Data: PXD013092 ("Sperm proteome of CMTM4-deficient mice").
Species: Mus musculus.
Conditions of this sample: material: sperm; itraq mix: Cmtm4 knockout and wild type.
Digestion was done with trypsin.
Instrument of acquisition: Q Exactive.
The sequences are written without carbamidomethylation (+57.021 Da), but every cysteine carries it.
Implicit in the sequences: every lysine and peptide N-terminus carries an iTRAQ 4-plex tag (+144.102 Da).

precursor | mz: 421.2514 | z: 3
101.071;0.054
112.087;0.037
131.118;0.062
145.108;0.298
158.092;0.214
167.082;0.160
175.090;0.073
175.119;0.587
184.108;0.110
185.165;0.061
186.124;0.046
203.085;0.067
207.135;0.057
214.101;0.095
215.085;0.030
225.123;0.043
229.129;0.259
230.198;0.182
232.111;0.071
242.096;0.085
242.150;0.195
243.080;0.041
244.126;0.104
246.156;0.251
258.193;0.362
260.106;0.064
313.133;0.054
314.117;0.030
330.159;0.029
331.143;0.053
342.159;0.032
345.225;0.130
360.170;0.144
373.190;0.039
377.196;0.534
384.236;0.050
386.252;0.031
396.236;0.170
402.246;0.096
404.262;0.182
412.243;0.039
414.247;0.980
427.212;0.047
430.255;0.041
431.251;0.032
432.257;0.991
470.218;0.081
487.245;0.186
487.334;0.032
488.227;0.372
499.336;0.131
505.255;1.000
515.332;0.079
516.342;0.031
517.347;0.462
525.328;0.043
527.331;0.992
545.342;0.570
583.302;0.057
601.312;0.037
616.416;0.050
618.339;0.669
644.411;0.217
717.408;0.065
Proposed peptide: LSSLVIQMAR
Assignment confidence: 99%
Modified residues: only the fixed ones
Formula: C52[13C]3H100N15[15N]O15S
Backbone bonds with an ion: 9 of 9
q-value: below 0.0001
Observed mass: 1260.732 Da
Stretches of unproven order: none
Identified fragments:
101.071;0.054 (immonium Q)
112.087;0.037 (immonium R-NH3)
131.118;0.062 (unknown)
145.108;0.298 (whole tag)
158.092;0.214 (y1-NH3)
167.082;0.160 (unknown)
175.090;0.073 (internal MA-CO)
175.119;0.587 (y1)
184.108;0.110 (unknown)
185.165;0.061 (unknown)
186.124;0.046 (unknown)
203.085;0.067 (internal MA)
207.135;0.057 (unknown)
214.101;0.095 (unknown)
215.085;0.030 (unknown)
225.123;0.043 (unknown)
229.129;0.259 (y2-NH3)
230.198;0.182 (a1)
232.111;0.071 (internal QM-CO)
242.096;0.085 (unknown)
242.150;0.195 (internal IQ)
243.080;0.041 (unknown)
244.126;0.104 (unknown)
246.156;0.251 (y2)
258.193;0.362 (b1)
260.106;0.064 (internal QM)
313.133;0.054 (unknown)
314.117;0.030 (unknown)
330.159;0.029 (unknown)
331.143;0.053 (internal QMA)
342.159;0.032 (unknown)
345.225;0.130 (b2)
360.170;0.144 (y3-NH3)
373.190;0.039 (internal IQM)
377.196;0.534 (y3)
384.236;0.050 (unknown)
386.252;0.031 (unknown)
396.236;0.170 (unknown)
402.246;0.096 (unknown)
404.262;0.182 (a3)
412.243;0.039 (unknown)
414.247;0.980 (b3-H2O)
427.212;0.047 (unknown)
430.255;0.041 (unknown)
431.251;0.032 (unknown)
432.257;0.991 (b3)
470.218;0.081 (unknown)
487.245;0.186 (y4-H2O)
487.334;0.032 (unknown)
488.227;0.372 (y4-NH3)
499.336;0.131 (unknown)
505.255;1.000 (y4)
515.332;0.079 (unknown)
516.342;0.031 (unknown)
517.347;0.462 (a4)
525.328;0.043 (unknown)
527.331;0.992 (b4-H2O)
545.342;0.570 (b4)
583.302;0.057 (unknown)
601.312;0.037 (y5-NH3)
616.416;0.050 (a5)
618.339;0.669 (y5)
644.411;0.217 (b5)
717.408;0.065 (y6)